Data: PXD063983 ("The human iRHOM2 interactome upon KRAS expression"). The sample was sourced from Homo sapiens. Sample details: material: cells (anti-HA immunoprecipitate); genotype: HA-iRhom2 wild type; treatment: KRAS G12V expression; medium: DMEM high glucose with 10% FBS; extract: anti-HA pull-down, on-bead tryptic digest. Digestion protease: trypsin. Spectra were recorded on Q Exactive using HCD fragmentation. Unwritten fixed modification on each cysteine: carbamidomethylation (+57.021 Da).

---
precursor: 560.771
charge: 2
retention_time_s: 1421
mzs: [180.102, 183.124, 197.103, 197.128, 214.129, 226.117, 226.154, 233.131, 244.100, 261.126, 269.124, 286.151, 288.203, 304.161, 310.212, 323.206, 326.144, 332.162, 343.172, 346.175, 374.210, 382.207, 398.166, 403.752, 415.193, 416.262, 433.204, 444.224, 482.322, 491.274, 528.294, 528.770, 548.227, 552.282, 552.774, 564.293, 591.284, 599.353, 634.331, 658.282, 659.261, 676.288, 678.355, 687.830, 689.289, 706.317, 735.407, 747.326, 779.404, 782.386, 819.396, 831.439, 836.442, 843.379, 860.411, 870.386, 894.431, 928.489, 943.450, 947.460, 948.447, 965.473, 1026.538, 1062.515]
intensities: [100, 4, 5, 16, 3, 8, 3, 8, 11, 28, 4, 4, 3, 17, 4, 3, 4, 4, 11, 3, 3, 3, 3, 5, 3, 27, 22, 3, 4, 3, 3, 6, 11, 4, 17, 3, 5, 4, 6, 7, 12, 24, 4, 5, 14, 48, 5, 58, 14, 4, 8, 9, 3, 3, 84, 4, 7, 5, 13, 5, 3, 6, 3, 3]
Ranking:
* LM(ox)LAQDEER | confident, 99%
Molecular formula: C45H77N13O18S
Theoretical neutral mass: 1119.5230 Da
Residues the ladder does not order: L1-M2, E8-R9
Peak assignments:
b2-CH4SO	197.128
a2	233.131
b2	261.126
y2-H2O	286.151
y2	304.161
b3-CH4SO	310.212
int M(ox)LA	332.162
b3	374.210
y3-H2O	415.193
y3	433.204
parent-CH4SO 2+	528.770
y4	548.227
y5-H2O	658.282
y5-NH3	659.261
y5	676.288
y6	747.326
y7-NH3	843.379
y7	860.411
y8-CH4SO	943.450
Likely also present: RADTFDLQR, 2+, precursor 561.29. Ions: b3 343.172, y3 416.262, b5 591.284, y5 678.355, b6 706.317, y6 779.404, b7 819.396, y7 894.431, b8 947.460, y8 965.473